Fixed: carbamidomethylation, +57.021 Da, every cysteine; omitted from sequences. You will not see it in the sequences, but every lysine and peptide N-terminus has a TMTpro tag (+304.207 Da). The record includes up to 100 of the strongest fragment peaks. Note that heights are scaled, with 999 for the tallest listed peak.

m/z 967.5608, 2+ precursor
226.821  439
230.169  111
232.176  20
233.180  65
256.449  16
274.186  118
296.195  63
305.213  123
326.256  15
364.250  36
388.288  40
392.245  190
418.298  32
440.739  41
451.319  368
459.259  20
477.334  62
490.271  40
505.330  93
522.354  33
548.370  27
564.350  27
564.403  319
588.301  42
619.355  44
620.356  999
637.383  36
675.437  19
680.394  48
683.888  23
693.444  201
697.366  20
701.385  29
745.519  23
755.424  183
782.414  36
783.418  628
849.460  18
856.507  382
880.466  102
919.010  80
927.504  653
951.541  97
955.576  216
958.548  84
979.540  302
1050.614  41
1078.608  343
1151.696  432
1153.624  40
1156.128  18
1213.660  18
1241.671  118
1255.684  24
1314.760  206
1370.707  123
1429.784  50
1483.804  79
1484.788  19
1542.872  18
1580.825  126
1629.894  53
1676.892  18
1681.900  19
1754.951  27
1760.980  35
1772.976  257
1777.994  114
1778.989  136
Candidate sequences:
* SLDYPVVYELK, probability 99%
Molecular formula: C79[13C]14H146N14[15N]4O25 | Share of listed intensity explained: 67% | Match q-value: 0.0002 | Protein match: Phenylalanine--tRNA ligase beta subunit (pheT, Q6MMJ1)
Fragment ions: {"y_1": 451.319, "y_2": 564.403, "y_3": 693.444, "y_4": 856.507, "y_5": 955.576, "y_7": 1151.696, "y_8": 1314.760, "y_9": 1429.784, "y_10": 1542.872, "b_1": 392.245, "b_2": 505.330, "b_3": 620.356, "b_4": 783.418, "b_5": 880.466, "b_6": 979.540, "b_7": 1078.608, "b_8": 1241.671, "b_9": 1370.707, "b_10": 1483.804, "y_3-H2O": 675.437, "a_1": 364.250, "a_2": 477.334, "a_4": 755.424, "a_6": 951.541, "a_7": 1050.614, "prec-H2O²⁺": 958.548, "internal-PVV": 296.195, "internal-YPVV": 459.259, "internal-PVVYE": 588.301, "internal-PVVYEL": 701.385, "whole tag": 305.213}

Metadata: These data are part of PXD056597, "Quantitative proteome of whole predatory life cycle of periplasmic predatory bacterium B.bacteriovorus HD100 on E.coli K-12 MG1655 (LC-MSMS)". The sample derives from Bdellovibrio bacteriovorus HD100. Conditions of this sample: strain: HD100 and K-12 MG1655; material: cell pellet; genotype: wild type; medium: Ca/HEPES buffer. Digest: trypsin. The instrument used was Orbitrap Fusion Lumos.